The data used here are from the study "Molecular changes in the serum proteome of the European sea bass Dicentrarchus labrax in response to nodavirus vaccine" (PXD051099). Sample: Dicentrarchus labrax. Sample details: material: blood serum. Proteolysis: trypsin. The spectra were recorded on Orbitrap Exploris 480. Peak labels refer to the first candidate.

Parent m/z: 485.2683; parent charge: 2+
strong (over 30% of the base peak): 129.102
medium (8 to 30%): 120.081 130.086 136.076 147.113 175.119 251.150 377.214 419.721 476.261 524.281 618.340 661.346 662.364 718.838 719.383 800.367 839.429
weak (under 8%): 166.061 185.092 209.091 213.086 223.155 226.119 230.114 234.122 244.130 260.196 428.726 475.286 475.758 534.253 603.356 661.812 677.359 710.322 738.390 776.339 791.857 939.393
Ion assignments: 719.38 y6, 251.15 b2, 175.12 y1, 419.72 y7-H2O++, 476.26 parent-H2O++, 618.34 y5, 428.73 y7++, 223.16 a2
Putative peptide: LHTMLAQR
Confidence: 0.98
Modified residues: none
Monoisotopic mass: 968.5226 Da
Bonds covered: 4 of 7
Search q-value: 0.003
Observed mass: 968.522 Da
Order not fixed by the main ion series: M4-Q7